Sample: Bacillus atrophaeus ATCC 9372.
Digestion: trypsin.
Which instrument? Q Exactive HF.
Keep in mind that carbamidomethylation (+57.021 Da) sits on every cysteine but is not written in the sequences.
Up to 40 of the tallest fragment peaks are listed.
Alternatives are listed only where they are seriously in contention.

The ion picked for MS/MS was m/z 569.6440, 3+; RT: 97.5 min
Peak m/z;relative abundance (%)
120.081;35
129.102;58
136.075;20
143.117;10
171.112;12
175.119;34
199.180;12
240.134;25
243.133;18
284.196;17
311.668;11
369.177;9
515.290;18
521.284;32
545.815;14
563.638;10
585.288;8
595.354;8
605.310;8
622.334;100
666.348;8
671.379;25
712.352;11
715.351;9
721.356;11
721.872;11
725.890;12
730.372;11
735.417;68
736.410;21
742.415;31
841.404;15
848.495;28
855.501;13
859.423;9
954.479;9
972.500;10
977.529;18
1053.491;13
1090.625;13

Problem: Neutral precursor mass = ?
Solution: 1705.910 Da = 3 × (m/z − 1.00728).

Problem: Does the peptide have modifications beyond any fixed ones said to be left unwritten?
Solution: No.

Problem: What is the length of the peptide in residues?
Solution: The peptide is 14 residues long.

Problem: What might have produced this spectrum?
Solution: EKEMVLEILTSMKR
Match probability: 0.99
Other candidates: none close

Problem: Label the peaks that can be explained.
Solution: 175.12 y1, 521.28 y4, 622.33 y5, 311.67 y5++, 735.42 y6, 848.50 y7, 977.53 y8, 1090.63 y9, 545.82 y9++, 595.35 y10++, 730.37 b6, 859.42 b7, 972.50 b8, 605.31 y5-NH3, 240.13 b2-H2O, 369.18 b3-H2O, 841.40 b7-H2O, 954.48 b8-H2O, 563.64 p-H2O+++, 243.13 LE internal
Probably mixed in: GILLAGVPGVSR [z=2] - 171.11 b2, 284.20 b3, 515.29 y5, 671.38 y7, 742.42 y8, 855.50 y9